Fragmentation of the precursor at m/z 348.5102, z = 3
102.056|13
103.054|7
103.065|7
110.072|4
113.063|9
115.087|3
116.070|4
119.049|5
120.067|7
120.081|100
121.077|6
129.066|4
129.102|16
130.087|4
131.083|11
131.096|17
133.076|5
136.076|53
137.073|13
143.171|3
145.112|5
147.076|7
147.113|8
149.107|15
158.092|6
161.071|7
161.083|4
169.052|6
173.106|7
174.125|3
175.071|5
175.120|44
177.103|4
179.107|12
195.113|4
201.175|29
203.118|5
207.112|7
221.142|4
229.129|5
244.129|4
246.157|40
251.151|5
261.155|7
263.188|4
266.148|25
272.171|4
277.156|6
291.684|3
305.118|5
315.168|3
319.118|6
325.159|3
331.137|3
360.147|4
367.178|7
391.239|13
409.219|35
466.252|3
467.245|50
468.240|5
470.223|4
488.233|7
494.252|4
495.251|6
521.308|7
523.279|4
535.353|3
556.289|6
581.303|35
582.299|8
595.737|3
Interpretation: KTEEFYAR
Reliability: 95%
Runners-up: -
Calculated mass: 1042.5084 Da
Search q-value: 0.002
Precursor neutral mass: 1042.509 Da
Stretches of unproven order: K1-E4
Fragment annotation:
175.120,y1
246.157,y2
409.219,y3
556.289,y4
488.233,b4
158.092,y1-NH3
229.129,y2-NH3
470.223,b4-H2O
102.056,immonium E
120.081,immonium F
136.076,immonium Y

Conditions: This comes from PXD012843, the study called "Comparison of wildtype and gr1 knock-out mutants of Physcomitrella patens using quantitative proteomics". The biological source of the sample is Physcomitrium patens. Sample conditions: material: protonema; treatment: low light; mixed genotypes: wild type background (plastid roGFP2 sensor line) and gr1 knockout. The digestion used trypsin. Instrument = Q Exactive; fragmentation = HCD.